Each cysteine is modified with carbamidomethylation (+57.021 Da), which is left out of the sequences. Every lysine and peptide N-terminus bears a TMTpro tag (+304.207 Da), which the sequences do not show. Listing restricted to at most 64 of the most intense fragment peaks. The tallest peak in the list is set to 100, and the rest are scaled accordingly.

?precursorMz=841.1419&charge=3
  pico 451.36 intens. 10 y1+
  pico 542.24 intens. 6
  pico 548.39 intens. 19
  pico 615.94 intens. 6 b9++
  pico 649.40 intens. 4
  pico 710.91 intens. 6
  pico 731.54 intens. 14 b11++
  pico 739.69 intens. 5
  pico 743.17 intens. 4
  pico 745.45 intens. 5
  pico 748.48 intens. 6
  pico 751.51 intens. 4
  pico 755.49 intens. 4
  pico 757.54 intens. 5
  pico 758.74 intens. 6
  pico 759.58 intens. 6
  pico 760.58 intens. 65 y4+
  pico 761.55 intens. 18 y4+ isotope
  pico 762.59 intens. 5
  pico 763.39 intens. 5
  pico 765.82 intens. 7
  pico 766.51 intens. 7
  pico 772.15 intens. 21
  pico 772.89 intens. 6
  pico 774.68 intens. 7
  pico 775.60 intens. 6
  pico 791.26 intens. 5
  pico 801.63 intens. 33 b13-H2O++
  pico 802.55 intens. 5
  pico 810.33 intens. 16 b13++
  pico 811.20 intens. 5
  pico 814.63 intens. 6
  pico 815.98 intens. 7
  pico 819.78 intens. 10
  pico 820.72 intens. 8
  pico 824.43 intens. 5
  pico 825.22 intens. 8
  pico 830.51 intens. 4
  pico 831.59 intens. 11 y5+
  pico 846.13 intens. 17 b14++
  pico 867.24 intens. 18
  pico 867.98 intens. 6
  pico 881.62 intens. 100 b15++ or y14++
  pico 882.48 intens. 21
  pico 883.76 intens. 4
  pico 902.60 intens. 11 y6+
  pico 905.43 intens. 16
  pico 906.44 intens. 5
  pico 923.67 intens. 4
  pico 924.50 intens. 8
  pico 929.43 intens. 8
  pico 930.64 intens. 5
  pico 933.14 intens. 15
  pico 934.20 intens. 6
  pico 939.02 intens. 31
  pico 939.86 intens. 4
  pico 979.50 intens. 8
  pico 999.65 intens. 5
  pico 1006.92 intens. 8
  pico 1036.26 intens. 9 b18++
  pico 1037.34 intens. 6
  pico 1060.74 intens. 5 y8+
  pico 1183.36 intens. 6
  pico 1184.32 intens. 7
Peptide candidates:
#1 VGADLSHVFCASAAAPVIK - 0.99
Modifications: only the fixed ones
Chemical formula: C101[13C]14H187N25[15N]4O31S
Theoretical neutral mass: 2520.4020 Da
Matched intensity: 44%
Backbone bonds with an ion: 6 of 18
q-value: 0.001
Source protein: ATP-dependent (S)-NAD(P)H-hydrate dehydratase (NAXD, Q8IW45)
Location: 99-117
Protein's organism: Homo sapiens
Order taken from the database: V1-F9, C10-A11, S12-A13, P16-I18

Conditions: The sample was prepared from Homo sapiens. The proteins were cleaved with trypsin. The mass spectrometer used was Orbitrap Eclipse, with CID as the fragmentation method. Fragment tolerance: 0.5 m/z.